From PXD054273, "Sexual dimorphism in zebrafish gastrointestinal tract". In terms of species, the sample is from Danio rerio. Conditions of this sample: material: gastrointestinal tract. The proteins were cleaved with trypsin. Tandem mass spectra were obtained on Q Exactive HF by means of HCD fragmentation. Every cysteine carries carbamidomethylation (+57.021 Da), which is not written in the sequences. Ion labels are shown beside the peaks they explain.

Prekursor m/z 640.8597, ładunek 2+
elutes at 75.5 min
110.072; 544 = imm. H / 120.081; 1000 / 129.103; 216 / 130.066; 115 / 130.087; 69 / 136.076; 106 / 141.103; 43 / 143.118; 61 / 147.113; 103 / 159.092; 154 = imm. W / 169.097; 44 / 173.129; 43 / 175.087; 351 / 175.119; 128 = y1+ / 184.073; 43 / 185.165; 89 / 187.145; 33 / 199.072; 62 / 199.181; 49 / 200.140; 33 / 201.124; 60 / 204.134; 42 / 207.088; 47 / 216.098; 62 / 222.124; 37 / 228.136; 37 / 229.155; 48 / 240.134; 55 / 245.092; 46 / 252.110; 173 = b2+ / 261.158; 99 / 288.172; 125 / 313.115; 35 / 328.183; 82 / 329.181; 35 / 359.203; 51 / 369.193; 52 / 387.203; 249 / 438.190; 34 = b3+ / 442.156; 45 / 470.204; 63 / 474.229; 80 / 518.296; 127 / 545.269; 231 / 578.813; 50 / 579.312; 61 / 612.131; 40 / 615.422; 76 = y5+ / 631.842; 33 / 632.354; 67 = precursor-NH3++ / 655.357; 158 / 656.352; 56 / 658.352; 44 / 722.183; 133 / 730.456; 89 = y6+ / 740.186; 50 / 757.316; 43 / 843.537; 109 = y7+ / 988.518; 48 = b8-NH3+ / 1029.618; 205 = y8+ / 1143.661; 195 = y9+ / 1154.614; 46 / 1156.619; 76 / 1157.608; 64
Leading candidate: HNWIDLILTR
Match confidence: 99%
Chemical formula: C59H93N17O15
Theoretical neutral mass: 1279.7037 Da
Error: +0.9 ppm
Backbone bonds with an ion: 6 of 9
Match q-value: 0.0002
Taxon: Danio rerio